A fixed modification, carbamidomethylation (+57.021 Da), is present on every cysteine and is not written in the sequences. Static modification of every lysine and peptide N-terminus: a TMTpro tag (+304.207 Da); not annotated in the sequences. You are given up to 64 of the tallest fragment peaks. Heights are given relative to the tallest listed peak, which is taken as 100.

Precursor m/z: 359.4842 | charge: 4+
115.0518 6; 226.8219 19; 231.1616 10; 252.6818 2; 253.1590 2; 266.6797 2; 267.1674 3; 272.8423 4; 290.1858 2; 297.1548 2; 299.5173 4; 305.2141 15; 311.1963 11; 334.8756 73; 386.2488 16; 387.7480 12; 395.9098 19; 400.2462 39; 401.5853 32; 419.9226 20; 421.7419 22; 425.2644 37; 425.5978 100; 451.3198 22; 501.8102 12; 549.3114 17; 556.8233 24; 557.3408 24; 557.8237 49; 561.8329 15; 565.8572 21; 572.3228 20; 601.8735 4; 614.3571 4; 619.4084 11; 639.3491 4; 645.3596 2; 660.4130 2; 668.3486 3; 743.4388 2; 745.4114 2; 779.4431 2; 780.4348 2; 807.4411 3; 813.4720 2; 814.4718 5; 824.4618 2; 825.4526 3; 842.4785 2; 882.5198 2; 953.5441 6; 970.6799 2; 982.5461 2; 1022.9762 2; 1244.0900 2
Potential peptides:
#1 RAQRPAK (high, 90%)
PTMs: only the fixed ones
Intensity explained: 15%
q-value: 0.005
Order taken from the database: P5-A6
Annotated peaks: 451.32: y1 +K, 619.41: y3 +PA, 231.16: b1²⁺ +R, 266.68: b2²⁺ +A, 660.41: b3 +Q, 272.84: b4³⁺ +R, 400.25: b4-NH3²⁺, 305.21: intact tag

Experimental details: Enzymatic digestion was performed using trypsin. The mass spectrometer used for acquisition was Orbitrap Fusion Lumos.